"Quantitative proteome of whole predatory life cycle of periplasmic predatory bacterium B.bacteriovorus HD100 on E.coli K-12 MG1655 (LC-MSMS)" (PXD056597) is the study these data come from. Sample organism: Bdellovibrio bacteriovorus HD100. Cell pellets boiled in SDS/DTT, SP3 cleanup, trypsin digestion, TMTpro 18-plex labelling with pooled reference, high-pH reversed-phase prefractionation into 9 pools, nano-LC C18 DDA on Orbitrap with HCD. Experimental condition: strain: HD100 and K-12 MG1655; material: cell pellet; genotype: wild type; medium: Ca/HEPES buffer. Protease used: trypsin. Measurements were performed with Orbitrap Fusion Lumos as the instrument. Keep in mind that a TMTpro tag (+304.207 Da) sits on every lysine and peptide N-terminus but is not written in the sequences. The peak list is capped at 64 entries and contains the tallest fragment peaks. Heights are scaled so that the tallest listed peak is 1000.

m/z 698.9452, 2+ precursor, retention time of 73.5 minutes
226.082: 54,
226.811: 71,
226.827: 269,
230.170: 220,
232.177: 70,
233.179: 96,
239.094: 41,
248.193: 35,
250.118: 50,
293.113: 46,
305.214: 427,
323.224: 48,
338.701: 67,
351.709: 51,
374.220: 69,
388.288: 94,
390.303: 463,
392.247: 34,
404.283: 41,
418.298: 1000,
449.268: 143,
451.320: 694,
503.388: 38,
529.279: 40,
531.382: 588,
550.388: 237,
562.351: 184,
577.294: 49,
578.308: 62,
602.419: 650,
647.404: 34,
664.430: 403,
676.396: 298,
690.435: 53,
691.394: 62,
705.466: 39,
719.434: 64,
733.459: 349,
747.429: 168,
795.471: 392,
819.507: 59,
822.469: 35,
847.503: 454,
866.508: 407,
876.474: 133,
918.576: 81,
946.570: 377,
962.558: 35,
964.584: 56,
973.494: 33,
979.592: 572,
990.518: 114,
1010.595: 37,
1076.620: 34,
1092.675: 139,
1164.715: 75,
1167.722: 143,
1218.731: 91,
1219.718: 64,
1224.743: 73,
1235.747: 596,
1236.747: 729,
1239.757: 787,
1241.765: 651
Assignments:
m/z 418.298: b1
m/z 451.320: y1
m/z 602.419: b3
m/z 531.382: b2
m/z 979.592: y6
m/z 390.303: a1
m/z 847.503: b5
m/z 305.214: tag ion
m/z 866.508: y5
m/z 664.430: y3
m/z 795.471: y4
m/z 946.570: b6
m/z 733.459: b4
m/z 550.388: y2
m/z 918.576: a6
m/z 819.507: a5
m/z 690.435: prec-NH3++
m/z 705.466: a4
m/z 503.388: a2
m/z 962.558: y6-NH3
m/z 647.404: y3-NH3
What it could be:
1) ILAMNVK: almost certain, 99%
Modifications: only the fixed ones; Chemical formula: C51[13C]14H115N11[15N]4O15S; Precursor mass error: -0.7 ppm; Explained intensity: 54%; Backbone bonds with an ion: 6 of 6; Source protein: Elongation factor G 1 (fusA1, Q6MJ13); Residues: 637-643; Protein's organism: Bdellovibrio bacteriovorus; Order taken from the database: none